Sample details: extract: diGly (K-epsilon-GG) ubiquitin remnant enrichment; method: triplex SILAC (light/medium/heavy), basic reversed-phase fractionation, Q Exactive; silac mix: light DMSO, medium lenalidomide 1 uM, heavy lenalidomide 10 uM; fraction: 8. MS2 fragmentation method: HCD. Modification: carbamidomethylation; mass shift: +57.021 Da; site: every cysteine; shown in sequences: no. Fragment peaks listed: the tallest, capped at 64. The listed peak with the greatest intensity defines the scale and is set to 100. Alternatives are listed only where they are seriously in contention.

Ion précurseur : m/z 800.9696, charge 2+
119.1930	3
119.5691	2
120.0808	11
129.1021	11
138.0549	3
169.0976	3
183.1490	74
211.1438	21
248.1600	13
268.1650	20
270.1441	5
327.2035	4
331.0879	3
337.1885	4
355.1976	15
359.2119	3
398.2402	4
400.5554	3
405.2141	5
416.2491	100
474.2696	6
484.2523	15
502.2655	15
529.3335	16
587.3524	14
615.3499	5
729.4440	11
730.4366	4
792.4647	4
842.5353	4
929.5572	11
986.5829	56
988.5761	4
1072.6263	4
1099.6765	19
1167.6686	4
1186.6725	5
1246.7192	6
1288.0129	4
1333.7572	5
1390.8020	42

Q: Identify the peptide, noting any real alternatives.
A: PIGSFLGSLSLLPATK (secure)

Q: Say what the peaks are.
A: 416.25 y4, 183.15 a2, 986.58 y10, 1390.80 y14, 211.14 b2, 268.17 b3, 1099.68 y11, 529.33 y5, 484.25 b5-H2O, 355.20 b4, 502.27 b5, 587.35 a6, 248.16 y2, 120.08 immonium F, 129.10 y1-H2O, 729.44 y7, 929.56 y9, 474.27 a5, 615.35 b6, 1333.76 y13, 405.21 internal IGSF, 270.14 internal PAT, 792.46 p-NH3 2+, 1167.67 b12-H2O, 337.19 b4-H2O, 398.24 y4-H2O, 842.54 y8, 327.20 a4, 169.10 internal PA

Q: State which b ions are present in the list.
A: b2, b3, b4, b5 and b6.

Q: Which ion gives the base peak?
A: m/z 416.2491 is due to y4, that is, the last 4 residues (PATK), charge 1+.